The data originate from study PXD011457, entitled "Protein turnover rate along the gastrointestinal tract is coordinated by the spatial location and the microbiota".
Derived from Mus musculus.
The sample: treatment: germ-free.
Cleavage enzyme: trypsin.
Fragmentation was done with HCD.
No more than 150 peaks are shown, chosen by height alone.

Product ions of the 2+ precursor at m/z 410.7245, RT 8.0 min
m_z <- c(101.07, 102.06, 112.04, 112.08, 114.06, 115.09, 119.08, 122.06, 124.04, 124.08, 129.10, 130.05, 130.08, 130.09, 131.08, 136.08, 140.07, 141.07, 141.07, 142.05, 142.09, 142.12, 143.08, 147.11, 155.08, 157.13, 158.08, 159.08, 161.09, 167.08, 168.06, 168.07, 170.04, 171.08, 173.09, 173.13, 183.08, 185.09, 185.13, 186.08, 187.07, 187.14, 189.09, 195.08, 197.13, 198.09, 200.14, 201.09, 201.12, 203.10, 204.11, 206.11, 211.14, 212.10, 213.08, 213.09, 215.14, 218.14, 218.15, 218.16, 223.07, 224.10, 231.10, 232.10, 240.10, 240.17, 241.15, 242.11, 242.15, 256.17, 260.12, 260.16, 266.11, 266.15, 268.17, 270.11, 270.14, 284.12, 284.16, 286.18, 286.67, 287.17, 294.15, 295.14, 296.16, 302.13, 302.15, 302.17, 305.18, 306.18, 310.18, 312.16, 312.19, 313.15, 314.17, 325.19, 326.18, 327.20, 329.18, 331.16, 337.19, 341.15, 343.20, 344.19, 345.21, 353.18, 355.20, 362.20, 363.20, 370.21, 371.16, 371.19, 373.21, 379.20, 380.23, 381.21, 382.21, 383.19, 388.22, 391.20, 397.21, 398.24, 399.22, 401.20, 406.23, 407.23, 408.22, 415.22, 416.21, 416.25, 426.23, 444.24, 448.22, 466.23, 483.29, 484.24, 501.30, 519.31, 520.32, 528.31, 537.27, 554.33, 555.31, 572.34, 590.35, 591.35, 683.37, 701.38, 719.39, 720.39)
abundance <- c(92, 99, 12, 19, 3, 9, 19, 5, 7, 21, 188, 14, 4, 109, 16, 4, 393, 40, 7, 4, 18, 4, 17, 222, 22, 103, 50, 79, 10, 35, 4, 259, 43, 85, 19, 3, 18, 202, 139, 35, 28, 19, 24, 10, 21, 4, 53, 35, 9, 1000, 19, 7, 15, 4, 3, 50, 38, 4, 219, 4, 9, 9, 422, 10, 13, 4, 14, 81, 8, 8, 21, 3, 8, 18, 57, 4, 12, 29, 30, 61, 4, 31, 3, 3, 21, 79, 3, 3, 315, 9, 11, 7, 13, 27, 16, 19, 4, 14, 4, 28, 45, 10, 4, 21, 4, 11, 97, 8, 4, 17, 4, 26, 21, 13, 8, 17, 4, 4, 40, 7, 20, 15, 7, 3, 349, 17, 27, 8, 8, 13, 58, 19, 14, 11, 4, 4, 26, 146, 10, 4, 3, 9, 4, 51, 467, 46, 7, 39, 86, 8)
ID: TEALTSAK [99%]
Modified residues: none
Formula: C34H61N9O14
Theoretical neutral mass: 819.4338 Da
Mass error: +0.8 ppm
Cleavages seen: 7 of 7
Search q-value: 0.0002
Precursor neutral mass: 819.434 Da
Peak annotations: 102.06 [immonium E] | 129.10 [y1-H2O] | 130.09 [y1-NH3] | 131.08 [SA-CO internal] | 141.07 [SA-H2O internal] | 147.11 [y1] | 157.13 [AL-CO internal] | 159.08 [SA internal] | 161.09 [TS-CO internal] | 171.08 [TS-H2O internal] | 173.09 [EA-CO internal] | 183.08 [EA-H2O internal] | 185.13 [AL internal] | 187.14 [LT-CO internal] | 189.09 [TS internal] | 197.13 [LT-H2O internal] | 200.14 [y2-H2O] | 201.09 [EA internal] | 201.12 [y2-NH3] | 203.10 [a2] | 204.11 [a2 iso1] | 213.09 [b2-H2O] | 215.14 [LT internal] | 218.15 [y2] | 231.10 [b2] | 232.10 [b2 iso1] | 242.11 [TSA-H2O internal] | 260.12 [TSA internal] | 260.16 [y5++] | 268.17 [ALT-H2O internal] | 284.12 [b3-H2O] | 284.16 [LTS-H2O internal] | 286.18 [ALT internal] | 286.67 [y6-H2O++] | 287.17 [y3-H2O] | 296.16 [EAL-H2O internal] | 302.13 [b3] | 302.17 [LTS internal] | 305.18 [y3] | 306.18 [y3 iso1] | 314.17 [EAL internal] | 373.21 [ALTS internal] | 388.22 [y4-H2O] | 397.21 [b4-H2O] | 406.23 [y4] | 407.23 [y4 iso1] | 415.22 [b4] | 501.30 [y5-H2O] | 519.31 [y5] | 520.32 [y5 iso1] | 572.34 [y6-H2O] | 590.35 [y6] | 591.35 [y6 iso1] | 701.38 [y7-H2O] | 719.39 [y7] | 720.39 [y7 iso1]